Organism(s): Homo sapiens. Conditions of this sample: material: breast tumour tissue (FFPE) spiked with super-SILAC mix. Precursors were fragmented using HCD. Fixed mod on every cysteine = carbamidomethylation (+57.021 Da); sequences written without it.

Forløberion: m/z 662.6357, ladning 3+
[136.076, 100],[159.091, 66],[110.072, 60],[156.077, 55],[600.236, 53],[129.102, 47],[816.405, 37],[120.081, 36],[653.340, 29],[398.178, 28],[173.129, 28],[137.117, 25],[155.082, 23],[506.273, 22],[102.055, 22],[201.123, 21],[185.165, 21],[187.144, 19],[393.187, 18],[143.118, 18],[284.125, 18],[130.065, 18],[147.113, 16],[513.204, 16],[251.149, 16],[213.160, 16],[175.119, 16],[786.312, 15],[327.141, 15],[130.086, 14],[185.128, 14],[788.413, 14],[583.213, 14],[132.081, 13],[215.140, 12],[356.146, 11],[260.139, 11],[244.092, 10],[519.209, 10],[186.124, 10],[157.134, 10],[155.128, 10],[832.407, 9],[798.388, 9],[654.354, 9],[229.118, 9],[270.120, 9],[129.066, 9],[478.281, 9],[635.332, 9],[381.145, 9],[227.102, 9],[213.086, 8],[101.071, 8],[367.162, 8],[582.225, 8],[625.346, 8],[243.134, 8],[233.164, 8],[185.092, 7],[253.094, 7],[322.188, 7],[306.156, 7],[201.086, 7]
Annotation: 136.08 = immonium Y; 159.09 = immonium W; 110.07 = immonium H; 156.08 = y_1; 600.24 = y_6; 816.41 = b_7; 120.08 = immonium F; 653.34 = b_6; 398.18 = y_4; 155.08 = int. PG; 506.27 = b_5; 102.06 = immonium E; 393.19 = b_4; 284.13 = int. PGE; 513.20 = y_5; 251.15 = int. HL; 786.31 = y_7; 327.14 = y_3; 788.41 = a_7; 583.21 = y_6-NH3; 244.09 = int. DAG; 798.39 = b_7-H2O; 270.12 = y_2; 129.07 = int. AG; 635.33 = b_6-H2O; 101.07 = int. AG-CO; 582.23 = y_6-H2O; 625.35 = a_6; 185.09 = b_2; 253.09 = y_2-NH3; 322.19 = int. AHL; 306.16 = int. PAH
Peptide: SPAHLFYPGETWSDAGNH (prob. 0.99)
Chemical formula: C90H120N24O28 | Monoisotopic mass: 1984.8704 Da | Matched intensity: 63% | Backbone bonds with an ion: 12 of 17 | Protein match: Mucin-5AC (MUC5AC, P98088) | Protein positions: 5459-5476 | Neutral mass: 1984.885 Da